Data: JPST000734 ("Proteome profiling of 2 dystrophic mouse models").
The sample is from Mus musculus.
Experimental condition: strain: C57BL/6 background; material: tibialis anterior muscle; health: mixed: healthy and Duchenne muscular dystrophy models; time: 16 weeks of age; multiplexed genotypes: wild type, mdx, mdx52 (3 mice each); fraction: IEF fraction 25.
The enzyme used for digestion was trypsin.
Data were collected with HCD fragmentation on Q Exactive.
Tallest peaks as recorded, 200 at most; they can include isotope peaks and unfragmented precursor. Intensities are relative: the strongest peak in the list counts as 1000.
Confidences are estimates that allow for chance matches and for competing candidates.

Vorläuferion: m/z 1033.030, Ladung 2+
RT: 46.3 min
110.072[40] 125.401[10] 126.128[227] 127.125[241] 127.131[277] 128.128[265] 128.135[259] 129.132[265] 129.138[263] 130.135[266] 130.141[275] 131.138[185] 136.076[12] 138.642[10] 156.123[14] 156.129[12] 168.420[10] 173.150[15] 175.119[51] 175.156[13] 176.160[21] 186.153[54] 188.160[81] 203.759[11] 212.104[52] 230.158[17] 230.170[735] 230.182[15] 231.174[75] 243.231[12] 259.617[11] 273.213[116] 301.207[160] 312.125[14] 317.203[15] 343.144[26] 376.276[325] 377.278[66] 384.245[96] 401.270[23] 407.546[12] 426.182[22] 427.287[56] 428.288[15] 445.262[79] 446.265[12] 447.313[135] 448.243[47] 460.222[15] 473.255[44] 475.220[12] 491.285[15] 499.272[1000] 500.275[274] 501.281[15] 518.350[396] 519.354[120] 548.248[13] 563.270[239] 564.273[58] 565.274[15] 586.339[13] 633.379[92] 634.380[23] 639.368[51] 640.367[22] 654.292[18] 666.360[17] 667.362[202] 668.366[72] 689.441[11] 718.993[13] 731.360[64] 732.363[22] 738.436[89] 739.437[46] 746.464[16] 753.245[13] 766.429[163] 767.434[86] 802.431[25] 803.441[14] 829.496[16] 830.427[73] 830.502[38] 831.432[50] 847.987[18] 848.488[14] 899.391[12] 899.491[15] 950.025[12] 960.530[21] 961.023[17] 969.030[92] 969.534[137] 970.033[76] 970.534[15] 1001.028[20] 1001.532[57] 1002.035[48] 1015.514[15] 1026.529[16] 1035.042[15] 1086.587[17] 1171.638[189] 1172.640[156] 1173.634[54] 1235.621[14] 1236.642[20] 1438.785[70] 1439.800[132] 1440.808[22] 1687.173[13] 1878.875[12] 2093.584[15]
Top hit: [+229.1629]-AM[+15.9949]DPAVPNM[+15.9949]MIDAAK[+229.1629] (prob. 55%) or [+229.1629]-AM[+15.9949]DPAVPNMM[+15.9949]IDAAK[+229.1629] (prob. 40%)
Positional isomers that this scan does not fully resolve.
Source protein: Protein diaphanous homolog 1 (Diaph1, O08808)
Interpreted peaks for the first candidate:
126.128: reporter ion
127.125: reporter ion
127.131: reporter ion
128.128: reporter ion
128.135: reporter ion
129.132: reporter ion
129.138: reporter ion
130.135: reporter ion
130.141: reporter ion
131.138: reporter ion
230.170: tag ion
231.174: tag ion 13C
273.213: a1
301.207: b1
376.276: y1
377.278: y1 13C
384.245: b2-CH4SO
447.313: y2
448.243: b2
499.272: b3-CH4SO
500.275: b3-CH4SO 13C
501.281: b3-CH4SO 13C2
518.350: y3
519.354: y3 13C
563.270: b3
564.273: b3 13C
565.274: b3 13C2
633.379: y4
634.380: y4 13C
667.362: b5-CH4SO
668.366: b5-CH4SO 13C
731.360: b5
732.363: b5 13C
746.464: y5
766.429: b6-CH4SO
767.434: b6-CH4SO 13C
802.431: a6
803.441: a6 13C
830.427: b6
831.432: b6 13C
1001.028: precursor-CH4SO(2+)
1171.638: y9-CH4SO
1172.640: y9-CH4SO 13C
1173.634: y9-CH4SO 13C2
1438.785: y12-CH4SO